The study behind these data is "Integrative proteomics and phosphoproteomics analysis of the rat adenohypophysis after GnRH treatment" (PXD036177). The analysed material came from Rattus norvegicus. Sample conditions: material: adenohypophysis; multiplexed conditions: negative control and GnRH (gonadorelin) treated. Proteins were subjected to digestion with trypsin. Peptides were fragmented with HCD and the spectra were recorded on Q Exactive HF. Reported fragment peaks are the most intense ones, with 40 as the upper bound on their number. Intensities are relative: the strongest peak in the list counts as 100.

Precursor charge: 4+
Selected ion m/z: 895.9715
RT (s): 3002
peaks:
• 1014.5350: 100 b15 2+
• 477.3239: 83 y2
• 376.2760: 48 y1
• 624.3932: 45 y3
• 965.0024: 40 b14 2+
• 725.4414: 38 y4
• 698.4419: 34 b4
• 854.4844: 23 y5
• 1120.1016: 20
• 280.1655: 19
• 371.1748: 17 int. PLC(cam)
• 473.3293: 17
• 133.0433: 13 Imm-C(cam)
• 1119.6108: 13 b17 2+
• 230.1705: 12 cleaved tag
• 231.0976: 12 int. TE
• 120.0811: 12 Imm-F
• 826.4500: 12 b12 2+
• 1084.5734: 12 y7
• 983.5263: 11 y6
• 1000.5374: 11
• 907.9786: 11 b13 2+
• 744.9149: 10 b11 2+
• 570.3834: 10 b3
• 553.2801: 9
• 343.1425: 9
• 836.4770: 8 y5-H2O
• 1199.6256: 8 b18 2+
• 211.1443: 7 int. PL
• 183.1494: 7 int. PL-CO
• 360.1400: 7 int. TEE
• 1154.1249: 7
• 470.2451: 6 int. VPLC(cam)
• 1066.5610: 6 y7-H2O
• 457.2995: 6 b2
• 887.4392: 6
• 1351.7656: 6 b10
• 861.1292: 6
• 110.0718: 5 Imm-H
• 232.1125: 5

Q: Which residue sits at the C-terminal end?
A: K, lysine.

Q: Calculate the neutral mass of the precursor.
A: Applying (m/z − 1.00728) × 4 yields 3579.857 Da.

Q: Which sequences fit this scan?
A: {"(tmt)-NIIQPPSC(cam)VLHYYNVPLC(cam)VTEETFTK(tmt)": "high, 99%"}

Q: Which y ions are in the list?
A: y1, y2, y3, y4, y5, y6 and y7.